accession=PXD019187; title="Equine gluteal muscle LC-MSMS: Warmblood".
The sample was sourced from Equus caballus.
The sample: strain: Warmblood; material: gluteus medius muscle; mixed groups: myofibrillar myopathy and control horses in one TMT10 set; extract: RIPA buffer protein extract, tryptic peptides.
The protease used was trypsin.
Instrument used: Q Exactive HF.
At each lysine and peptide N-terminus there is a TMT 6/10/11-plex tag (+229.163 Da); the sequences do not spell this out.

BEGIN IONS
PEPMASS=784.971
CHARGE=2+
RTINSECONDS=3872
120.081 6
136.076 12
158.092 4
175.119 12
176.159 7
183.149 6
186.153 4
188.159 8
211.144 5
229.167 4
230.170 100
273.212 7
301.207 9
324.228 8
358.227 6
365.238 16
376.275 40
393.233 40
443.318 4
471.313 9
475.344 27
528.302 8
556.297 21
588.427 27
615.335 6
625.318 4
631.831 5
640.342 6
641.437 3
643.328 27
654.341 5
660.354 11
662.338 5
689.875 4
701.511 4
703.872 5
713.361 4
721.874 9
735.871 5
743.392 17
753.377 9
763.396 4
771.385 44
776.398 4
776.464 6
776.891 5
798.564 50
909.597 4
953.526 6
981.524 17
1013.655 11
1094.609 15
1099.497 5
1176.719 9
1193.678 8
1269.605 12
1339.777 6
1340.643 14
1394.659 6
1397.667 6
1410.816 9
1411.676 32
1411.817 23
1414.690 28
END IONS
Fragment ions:
136.076 Y immonium
183.149 int(PI-28)
211.144 int(PI)
230.170 intact tag
324.228 int(PIL)
365.238 a(1)
376.275 y(1)
393.233 b(1)
475.344 y(2)
528.302 a(2)
556.297 b(2)
588.427 y(3)
615.335 a(3)
625.318 b(3)-18
643.328 b(3)
701.511 y(4)
743.392 a(4)
753.377 b(4)-18
771.385 b(4)
776.464 precursor-17^2
798.564 y(5)
909.597 y(6)-17
953.526 a(6)
981.524 b(6)
1013.655 y(7)
1094.609 b(7)
1176.719 y(8)
1193.678 b(8)
Call: YYSQPILVK
Assignment confidence: 99%
Competing matches: none close
Modifications: only the fixed ones; Chemical formula: C70[13C]8H123N13[15N]2O18; Cleavages seen: 8 of 8; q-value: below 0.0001; Source protein: Myosin-binding protein C, slow-type (MYBPC1, A0A3Q2L3W6); Protein positions: 842-850; Neutral mass: 1567.927 Da